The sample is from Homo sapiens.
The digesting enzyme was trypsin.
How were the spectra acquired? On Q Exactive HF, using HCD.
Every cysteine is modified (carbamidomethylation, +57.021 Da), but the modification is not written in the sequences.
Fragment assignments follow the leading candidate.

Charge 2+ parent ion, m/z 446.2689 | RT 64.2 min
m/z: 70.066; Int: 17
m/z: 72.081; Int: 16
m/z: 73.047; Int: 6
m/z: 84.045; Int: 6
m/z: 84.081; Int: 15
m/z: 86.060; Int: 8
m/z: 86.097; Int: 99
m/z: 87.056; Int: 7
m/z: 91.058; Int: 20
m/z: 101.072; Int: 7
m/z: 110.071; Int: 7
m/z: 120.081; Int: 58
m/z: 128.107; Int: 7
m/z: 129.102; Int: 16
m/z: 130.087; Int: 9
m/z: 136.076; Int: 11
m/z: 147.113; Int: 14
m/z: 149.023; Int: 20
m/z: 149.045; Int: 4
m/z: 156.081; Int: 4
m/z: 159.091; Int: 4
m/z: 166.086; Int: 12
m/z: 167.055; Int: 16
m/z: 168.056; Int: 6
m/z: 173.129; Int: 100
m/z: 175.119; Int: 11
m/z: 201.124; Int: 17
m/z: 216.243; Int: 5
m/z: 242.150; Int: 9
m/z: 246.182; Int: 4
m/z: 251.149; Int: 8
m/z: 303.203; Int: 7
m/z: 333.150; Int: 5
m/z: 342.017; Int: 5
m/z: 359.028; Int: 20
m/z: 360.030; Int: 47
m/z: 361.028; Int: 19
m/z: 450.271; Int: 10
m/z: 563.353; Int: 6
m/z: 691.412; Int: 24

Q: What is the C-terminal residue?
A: Lysine [K].

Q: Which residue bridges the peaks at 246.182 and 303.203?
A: The interval measures 57.021 and matches glycine (G), residue mass 57.021.

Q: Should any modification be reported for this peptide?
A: The answer is no.

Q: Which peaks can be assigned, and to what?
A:
  147.113 y(1)
  246.182 y(2)
  303.203 y(3)
  450.271 y(4)
  563.353 y(5)
  691.412 y(7)
  201.124 b(2)
  129.102 y(1)-18
  130.087 y(1)-17
  173.129 a(2)
  242.150 internal LGA
  72.081 immonium V
  84.081 immonium K-17
  86.097 immonium L/I
  120.081 immonium F

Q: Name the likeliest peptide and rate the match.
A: SLGAIFGVK
Est. probability: 99%

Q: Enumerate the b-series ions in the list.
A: b2.

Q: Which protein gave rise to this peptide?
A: Sulfide:quinone oxidoreductase, mitochondrial (SQOR, Q9Y6N5), residues 232 to 240.

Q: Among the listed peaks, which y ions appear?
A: y1, y2, y3, y4, y5 and y7.